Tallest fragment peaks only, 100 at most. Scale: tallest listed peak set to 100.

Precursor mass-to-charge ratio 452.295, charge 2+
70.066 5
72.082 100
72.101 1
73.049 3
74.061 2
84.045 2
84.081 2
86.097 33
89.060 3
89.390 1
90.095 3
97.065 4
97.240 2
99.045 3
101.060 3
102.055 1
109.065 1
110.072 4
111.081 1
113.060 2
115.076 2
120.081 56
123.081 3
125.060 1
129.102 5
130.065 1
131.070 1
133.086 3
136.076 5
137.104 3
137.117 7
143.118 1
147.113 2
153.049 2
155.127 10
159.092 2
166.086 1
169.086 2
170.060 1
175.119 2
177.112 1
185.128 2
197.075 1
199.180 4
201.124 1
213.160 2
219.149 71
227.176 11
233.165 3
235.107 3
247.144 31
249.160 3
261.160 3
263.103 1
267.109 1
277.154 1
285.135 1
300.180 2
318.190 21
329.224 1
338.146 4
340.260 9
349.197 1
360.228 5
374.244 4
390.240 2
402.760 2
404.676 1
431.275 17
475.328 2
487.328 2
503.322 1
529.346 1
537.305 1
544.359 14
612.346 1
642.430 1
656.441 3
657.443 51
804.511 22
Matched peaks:
ion	m/z
y1	155.127
y2	318.190
y3	431.275
y4	544.359
y5	657.443
y5++	329.224
y6	804.511
y6++	402.760
b2	247.144
b3	360.228
y1-H2O	137.117
y2-H2O	300.180
a2	219.149
LI-CO internal	199.180
LI internal	227.176
FL-CO internal	233.165
LY-CO internal	249.160
FL internal	261.160
LY internal	277.154
LIL internal	340.260
FLI internal	374.244
ILY internal	390.240
FLIL internal	487.328
LILY internal	503.322
imm. V	72.082
imm. L/I	86.097
imm. F	120.081
imm. Y	136.076
Sequence: VFLILYK(+8) [firm, 99%]
Modified residues: a heavy SILAC label on K7; Formula: C41[13C]6H74N6[15N]2O9; Backbone bonds with an ion: 6 of 6; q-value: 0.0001; Organism: Drosophila melanogaster; Measured neutral mass: 902.575 Da; Residues the ladder does not order: none

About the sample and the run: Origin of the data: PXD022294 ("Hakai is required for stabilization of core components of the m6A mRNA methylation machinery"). The specimen is from Drosophila melanogaster. The sample: strain: S2R+; material: cells; silac mix: Hakai knockdown (heavy) vs lacZ control knockdown (light), forward. Digestion of the proteins employed trypsin. Note that the data were acquired on Q Exactive Plus with HCD fragmentation.